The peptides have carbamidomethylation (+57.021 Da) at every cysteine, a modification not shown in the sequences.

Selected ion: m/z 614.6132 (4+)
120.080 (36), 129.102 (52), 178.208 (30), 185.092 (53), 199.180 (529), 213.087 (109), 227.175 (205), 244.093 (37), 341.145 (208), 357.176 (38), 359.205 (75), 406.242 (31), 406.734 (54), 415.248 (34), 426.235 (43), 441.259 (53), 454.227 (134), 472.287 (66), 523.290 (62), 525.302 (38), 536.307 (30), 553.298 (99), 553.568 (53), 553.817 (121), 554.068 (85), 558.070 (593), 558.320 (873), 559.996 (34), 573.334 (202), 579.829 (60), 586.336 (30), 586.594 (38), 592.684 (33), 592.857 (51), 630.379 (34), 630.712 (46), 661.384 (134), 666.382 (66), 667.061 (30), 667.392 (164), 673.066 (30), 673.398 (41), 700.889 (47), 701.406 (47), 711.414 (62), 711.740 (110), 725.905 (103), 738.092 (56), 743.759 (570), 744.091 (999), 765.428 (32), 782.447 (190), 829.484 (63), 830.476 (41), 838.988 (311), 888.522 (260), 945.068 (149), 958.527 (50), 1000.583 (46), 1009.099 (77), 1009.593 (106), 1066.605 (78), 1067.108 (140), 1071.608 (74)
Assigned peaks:
838.988 y14 2+
341.145 internal PDQ
573.334 y5
782.447 y13 2+
945.068 y16 2+
661.384 y11 2+
454.227 b4
725.905 y12 2+
553.298 internal PDQLV
359.205 y3
1071.608 y9
472.287 y4
666.382 b6
829.484 y7
406.734 y7-NH3 2+
441.259 y11 3+
592.857 y10 2+
958.527 y8
630.712 y16 3+ isotope
426.235 a4
830.476 y14-NH3 2+
586.594 y20 4+ isotope
357.176 internal DQL
630.379 y16 3+
415.248 y7 2+
406.242 y7-H2O 2+
586.336 y20 4+
536.307 y9 2+
Proposed sequence: LPDQLVLLLEHLLEQKTLSPR
How sure: very high, 99%
Runners-up: -
Mods: none
Matched intensity: 29%
Cleavages seen: 15 of 20
Cleavage: one end was not made by the enzyme

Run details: Experimental condition: run type: standard; material: synthetic tryptic peptide pool. The fragmentation method was HCD, and the measurements were made on Orbitrap Fusion ETD. Origin: chemical peptide synthesis.